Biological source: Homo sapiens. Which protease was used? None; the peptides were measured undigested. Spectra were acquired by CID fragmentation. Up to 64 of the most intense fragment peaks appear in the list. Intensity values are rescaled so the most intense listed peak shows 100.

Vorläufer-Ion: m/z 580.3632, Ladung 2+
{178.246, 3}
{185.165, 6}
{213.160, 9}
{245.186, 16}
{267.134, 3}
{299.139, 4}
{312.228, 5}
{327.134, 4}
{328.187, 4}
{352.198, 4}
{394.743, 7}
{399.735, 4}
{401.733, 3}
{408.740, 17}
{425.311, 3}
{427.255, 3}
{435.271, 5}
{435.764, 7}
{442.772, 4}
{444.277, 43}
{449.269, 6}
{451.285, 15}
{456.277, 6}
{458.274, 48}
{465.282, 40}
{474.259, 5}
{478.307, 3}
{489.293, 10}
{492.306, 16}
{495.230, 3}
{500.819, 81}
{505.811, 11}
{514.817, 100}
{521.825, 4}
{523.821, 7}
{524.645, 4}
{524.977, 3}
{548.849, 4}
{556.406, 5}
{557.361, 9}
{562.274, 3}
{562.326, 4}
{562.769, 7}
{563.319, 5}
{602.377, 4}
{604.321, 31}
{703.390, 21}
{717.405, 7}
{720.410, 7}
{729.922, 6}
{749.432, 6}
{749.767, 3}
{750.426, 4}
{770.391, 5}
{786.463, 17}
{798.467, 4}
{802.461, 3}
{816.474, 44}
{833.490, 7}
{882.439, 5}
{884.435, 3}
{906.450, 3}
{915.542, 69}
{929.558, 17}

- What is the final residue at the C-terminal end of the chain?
  That is leucine or isoleucine (L/I).

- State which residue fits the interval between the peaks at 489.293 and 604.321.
  A gap of 115.028 fits aspartate (D), residue mass 115.027.

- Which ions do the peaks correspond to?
  245.186 (y2 +LL), 556.406 (y5 +VLV), 489.293 (b4), 604.321 (b5 +D), 703.390 (b6 +V), 352.198 (b6++), 816.474 (b7 +L), 408.740 (b7++), 915.542 (b8 +V), 458.274 (b8++), 514.817 (b9++ +L), 798.467 (b7-H2O), 399.735 (b7-H2O++), 449.269 (b8-H2O++), 505.811 (b9-H2O++), 185.165 (int VL-CO), 213.160 (int VL), 312.228 (int VLV), 328.187 (int DVL), 425.311 (int VLVL), 427.255 (int DVLV)

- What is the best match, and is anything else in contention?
  GRFKDVLVLL
Confidence: almost certain

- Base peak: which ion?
  Identity of m/z 514.817: b9++ - the first 9 residues (GRFKDVLVL), charge 2+.

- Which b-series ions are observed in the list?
  b4, b5, b6, b7, b8 and b9.

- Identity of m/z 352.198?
  Peak at m/z 352.198, assigned b6++: the first 6 residues (GRFKDV), charge 2+.